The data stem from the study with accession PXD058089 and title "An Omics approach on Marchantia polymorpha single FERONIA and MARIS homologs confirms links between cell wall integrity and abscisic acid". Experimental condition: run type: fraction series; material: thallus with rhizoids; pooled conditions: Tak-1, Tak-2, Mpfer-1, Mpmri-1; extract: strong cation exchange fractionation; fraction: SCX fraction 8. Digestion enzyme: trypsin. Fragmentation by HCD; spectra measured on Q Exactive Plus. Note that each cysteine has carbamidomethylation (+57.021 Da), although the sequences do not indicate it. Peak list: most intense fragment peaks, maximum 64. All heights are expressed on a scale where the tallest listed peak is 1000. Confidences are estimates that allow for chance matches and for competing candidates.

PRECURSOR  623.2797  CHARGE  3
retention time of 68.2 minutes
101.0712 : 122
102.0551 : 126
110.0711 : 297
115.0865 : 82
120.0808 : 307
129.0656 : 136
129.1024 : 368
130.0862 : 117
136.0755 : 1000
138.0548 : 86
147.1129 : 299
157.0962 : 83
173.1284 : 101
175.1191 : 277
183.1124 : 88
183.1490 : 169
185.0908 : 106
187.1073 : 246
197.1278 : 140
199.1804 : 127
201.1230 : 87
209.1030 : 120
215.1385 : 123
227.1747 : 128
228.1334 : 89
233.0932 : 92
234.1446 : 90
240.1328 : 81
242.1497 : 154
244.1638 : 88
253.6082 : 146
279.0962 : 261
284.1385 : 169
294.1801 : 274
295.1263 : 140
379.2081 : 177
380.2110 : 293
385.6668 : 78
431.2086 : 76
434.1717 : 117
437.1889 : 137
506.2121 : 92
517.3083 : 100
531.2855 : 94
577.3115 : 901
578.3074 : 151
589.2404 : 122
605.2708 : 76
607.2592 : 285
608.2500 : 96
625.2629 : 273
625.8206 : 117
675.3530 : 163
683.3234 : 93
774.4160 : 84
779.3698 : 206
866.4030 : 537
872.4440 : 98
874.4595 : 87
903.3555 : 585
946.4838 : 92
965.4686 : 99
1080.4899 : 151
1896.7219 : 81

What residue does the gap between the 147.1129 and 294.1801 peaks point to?
With a residue mass of 147.0684, phenylalanine (F) matches the gap of 147.0672.

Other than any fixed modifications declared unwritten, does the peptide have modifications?
None.

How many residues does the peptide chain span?
Its length is 16 residues.

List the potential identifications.
HANNSTYDVSSDPWFK
Reliability: secure
Alternatives: -

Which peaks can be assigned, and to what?
H immonium at 110.0711, F immonium at 120.0808, y1-18 at 129.1024, y1-17 at 130.0862, Y immonium at 136.0755, y1 at 147.1129, internal-VS at 187.1073, b2 at 209.1030, b5-18(2+) at 253.6082, internal-YD at 279.0962, internal-PW at 284.1385, y2 at 294.1801, b7-18(2+) at 385.6668, internal-PWF at 431.2086, b4 at 437.1889, b5-18 at 506.2121, y4 at 577.3115, b6-18 at 607.2592, b6 at 625.2629, y6 at 779.3698, y7 at 866.4030, b8 at 903.3555, y8 at 965.4686, y9 at 1080.4899

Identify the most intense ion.
Peak m/z 136.0755 -> Y immonium: the immonium ion of tyrosine.

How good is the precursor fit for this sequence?
The calculated m/z is 623.2797, so the error is 0.0 ppm.

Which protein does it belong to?
SKI-interacting protein SKIP SNW domain-containing protein (AXG93_2587s1430, A0A176WQM2), residues 15 to 30 (other genes whose proteins hold it: 1).

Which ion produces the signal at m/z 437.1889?
That's b4 at m/z 437.1889, in other words the first 4 residues (HANN), charge 1+.